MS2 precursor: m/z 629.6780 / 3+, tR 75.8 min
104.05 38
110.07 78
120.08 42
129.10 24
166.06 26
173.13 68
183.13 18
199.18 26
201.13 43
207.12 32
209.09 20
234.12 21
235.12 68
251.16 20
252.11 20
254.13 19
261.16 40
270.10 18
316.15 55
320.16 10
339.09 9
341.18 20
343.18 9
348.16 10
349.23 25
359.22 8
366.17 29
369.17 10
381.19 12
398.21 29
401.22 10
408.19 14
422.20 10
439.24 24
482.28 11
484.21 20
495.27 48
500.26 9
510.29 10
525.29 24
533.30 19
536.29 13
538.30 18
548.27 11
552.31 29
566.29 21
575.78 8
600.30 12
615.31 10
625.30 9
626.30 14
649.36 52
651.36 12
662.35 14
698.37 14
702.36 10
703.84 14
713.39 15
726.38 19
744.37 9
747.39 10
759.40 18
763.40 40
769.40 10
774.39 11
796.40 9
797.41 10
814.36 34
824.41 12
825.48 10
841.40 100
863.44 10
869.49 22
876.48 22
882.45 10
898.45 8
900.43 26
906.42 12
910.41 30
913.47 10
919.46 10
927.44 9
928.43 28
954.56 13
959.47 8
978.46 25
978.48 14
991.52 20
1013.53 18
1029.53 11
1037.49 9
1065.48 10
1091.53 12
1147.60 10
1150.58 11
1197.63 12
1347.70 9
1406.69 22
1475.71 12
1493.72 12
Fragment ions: y3 +YTR (439.24) | y4 +L (552.31) | y5 +P (649.36) | y6 +N (763.40) | y7 +I (876.48) | y8 +D (991.52) | y10 +GV (1147.60) | y3-NH3 (422.20) | a2 (199.18)
Leading candidate: LIVTTPDGVDINPLYTR, 90%
Mods: none
Molecular formula: C85H139N21O27
Monoisotopic mass: 1886.0149 Da
Explained intensity: 11%
Cleavages seen: 7 of 16
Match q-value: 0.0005
Source protein: Methylmalonyl-CoA mutase, N-terminal domain/subunit (Cgl1530, Q8NQA8)
Position in protein: 47-63
Organism: Corynebacterium glutamicum
Observed mass: 1886.012 Da
Order not shown by the fragments: L1-D7, G8-V9, Y15-R17
Further peaks fit a co-eluting peptide: SLDLHPERTIEDSIVGMMPHNK (4+), giving y3 (398.21) | y4 (495.27) | b5 (566.29) | y5 (626.30) | y7 (814.36) | b12 (1406.69)

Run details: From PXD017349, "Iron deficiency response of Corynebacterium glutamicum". The sample comes from Corynebacterium glutamicum ATCC 13032. Sample conditions: strain: ATCC 13032; genotype: wild type; material: cells; medium: glucose minimal medium; time: late exponential phase; treatment: regular iron; dose: 36 µM iron. For digestion, trypsin was used. For these measurements the instrument was TripleTOF 6600.